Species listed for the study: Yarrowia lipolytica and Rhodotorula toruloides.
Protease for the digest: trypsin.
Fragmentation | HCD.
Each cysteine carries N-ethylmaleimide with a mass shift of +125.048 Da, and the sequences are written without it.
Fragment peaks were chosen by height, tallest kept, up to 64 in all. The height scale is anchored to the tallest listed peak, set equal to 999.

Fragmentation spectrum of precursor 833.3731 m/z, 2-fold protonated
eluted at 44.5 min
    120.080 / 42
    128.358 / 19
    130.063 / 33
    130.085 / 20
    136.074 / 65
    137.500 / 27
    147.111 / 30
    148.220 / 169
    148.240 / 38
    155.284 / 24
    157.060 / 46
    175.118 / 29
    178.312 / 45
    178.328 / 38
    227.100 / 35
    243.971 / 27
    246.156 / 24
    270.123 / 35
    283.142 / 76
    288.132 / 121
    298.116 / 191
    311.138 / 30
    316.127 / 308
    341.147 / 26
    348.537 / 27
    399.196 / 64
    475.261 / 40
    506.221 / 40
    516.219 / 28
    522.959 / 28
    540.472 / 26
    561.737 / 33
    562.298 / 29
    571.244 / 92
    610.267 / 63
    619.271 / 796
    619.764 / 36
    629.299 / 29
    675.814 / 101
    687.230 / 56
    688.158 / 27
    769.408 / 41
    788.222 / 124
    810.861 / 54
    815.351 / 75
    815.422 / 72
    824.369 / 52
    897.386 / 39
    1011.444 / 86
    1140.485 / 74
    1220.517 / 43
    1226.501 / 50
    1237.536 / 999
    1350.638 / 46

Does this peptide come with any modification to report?
None.

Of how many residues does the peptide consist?
13 residues in total.

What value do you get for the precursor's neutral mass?
1664.732 Da = 2 × (m/z − 1.00728).

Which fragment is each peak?
y1+ 175.118, y2+ 246.156, y4+ 475.261, y7+ 897.386, y8+ 1011.444, y8++ 506.221, y9+ 1140.485, y10+ 1237.536, y10++ 619.271, y11+ 1350.638, y11++ 675.814, b2+ 316.127, y9-H2O++ 561.737, y10-NH3+ 1220.517, y10-H2O++ 610.267, b2-H2O+ 298.116, a2+ 288.132, precursor-H2O++ 824.369, internal-PE 227.100, internal-PEN 341.147

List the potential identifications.
1. EWIPENCGHTQAR (confidence 0.99)